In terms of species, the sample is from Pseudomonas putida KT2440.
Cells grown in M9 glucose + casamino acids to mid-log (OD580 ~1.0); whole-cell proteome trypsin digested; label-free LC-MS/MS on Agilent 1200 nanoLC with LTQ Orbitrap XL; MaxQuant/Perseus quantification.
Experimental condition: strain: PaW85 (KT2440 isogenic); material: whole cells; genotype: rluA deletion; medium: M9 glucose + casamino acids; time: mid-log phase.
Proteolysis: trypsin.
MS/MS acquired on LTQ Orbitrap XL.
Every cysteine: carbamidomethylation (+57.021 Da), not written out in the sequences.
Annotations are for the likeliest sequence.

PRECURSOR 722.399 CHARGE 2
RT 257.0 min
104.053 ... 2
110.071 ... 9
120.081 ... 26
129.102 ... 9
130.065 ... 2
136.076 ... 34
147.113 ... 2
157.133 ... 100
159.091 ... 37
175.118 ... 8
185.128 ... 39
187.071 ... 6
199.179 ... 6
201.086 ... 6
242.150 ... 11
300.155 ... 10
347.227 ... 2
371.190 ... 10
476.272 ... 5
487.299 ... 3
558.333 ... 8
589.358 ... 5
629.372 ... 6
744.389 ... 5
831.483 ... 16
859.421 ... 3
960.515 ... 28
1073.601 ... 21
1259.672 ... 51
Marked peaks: y1 +K = 147.11, y3 +SL = 347.23, y4 +E = 476.27, y5 +L = 589.36, y7 +EL = 831.48, y8 +E = 960.52, y9 +L = 1073.60, y11 +GE = 1259.67, b2 +AI = 185.13, b3 +G = 242.15, b4 +E = 371.19, y1-H2O = 129.10, a2 = 157.13, GE internal = 187.07, IGE internal = 300.16
Candidate: AIGELEELLESLK - secure
Calculated monoisotopic mass: 1442.7868 Da
Matched intensity: 67%
Bond coverage: 9 of 12
From protein: Transcriptional regulatory protein AlgP (algP, Q88RD8)
Position in protein: 80-92
Neutral mass: 1442.783 Da
Order not fixed by the main ion series: A1-I2, E7-L8, S11-L12